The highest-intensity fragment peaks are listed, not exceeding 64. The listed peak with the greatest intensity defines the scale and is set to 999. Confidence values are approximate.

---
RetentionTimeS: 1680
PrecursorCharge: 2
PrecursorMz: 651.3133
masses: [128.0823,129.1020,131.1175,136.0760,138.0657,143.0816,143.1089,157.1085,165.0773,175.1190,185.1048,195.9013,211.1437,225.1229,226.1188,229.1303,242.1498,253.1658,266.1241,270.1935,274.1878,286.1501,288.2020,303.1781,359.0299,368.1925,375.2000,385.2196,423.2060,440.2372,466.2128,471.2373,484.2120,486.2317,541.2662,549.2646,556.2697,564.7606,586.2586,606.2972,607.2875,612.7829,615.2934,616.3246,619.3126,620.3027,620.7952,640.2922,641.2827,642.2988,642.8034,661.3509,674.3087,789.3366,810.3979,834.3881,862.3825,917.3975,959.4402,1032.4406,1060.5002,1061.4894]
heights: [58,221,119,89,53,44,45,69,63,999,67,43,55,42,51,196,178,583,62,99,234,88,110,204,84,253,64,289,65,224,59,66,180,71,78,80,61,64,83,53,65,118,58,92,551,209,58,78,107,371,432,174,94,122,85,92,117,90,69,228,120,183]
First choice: IRDM(ox)QW(ox)HQR - 75%
Annotation: y1 (175.1190), b2-NH3 (253.1658), precursor-CH4SO^2 (619.3126), precursor-NH3^2 (642.8034), y4 (642.2988), b3 (385.2196), b3-NH3 (368.1925), y7 (1032.4406), y3 (440.2372), y2 (303.1781), b6 (862.3825), b2 (270.1935), a6 (834.3881), y6 (917.3975), y2-NH3 (286.1501), y8-NH3^2 (586.2586), y1-H2O (157.1085), y3-NH3 (423.2060), int(HQ) (266.1241)

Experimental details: Sample species: Homo sapiens. Proteins were subjected to digestion with trypsin. Note that the data were acquired on Q Exactive with HCD fragmentation.